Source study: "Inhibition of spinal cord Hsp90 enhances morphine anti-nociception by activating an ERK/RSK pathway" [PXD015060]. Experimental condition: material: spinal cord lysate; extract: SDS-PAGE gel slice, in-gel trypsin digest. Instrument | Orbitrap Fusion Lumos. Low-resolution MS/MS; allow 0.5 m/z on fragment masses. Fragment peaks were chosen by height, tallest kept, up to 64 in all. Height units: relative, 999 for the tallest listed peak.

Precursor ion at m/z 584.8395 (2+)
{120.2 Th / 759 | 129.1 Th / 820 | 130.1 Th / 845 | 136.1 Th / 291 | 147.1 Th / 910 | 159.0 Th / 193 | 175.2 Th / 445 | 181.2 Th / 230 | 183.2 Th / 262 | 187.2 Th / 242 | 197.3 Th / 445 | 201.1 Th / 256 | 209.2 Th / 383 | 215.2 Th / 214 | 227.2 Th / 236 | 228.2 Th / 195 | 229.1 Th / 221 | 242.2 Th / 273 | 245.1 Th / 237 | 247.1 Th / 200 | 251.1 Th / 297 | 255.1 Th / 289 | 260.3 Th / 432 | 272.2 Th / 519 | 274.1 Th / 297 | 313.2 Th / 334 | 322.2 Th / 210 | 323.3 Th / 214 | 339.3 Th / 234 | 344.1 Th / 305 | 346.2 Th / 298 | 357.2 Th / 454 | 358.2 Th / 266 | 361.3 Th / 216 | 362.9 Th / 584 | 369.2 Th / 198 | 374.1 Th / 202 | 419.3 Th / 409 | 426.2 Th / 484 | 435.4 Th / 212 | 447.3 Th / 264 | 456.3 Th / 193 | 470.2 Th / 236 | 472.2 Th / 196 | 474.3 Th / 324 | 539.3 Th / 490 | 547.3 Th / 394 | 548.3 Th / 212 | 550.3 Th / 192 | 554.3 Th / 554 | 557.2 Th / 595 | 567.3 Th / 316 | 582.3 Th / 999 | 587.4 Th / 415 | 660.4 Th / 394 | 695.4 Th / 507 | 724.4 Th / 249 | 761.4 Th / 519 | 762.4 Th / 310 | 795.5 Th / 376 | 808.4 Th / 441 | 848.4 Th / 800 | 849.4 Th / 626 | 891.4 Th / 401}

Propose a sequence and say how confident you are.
{"[-17.0265]-QYVAHILTLK": "99%"}

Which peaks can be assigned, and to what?
- y_1, 147.1
- y_2, 260.3
- y_3, 361.3
- y_4, 474.3
- y_5, 587.4
- y_6, 724.4
- y_6^2, 362.9
- y_7, 795.5
- b_3, 374.1
- b_5, 582.3
- b_6, 695.4
- b_7, 808.4
- y_1-H2O, 129.1
- y_2-H2O, 242.2
- y_4-H2O, 456.3
- b_8-H2O, 891.4
- a_2, 247.1
- a_3, 346.2
- immonium Y, 136.1

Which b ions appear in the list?
b3, b5, b6 and b7.

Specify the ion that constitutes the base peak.
The peak at m/z 582.3 is b_5: the first 5 residues (QYVAH), charge 1+.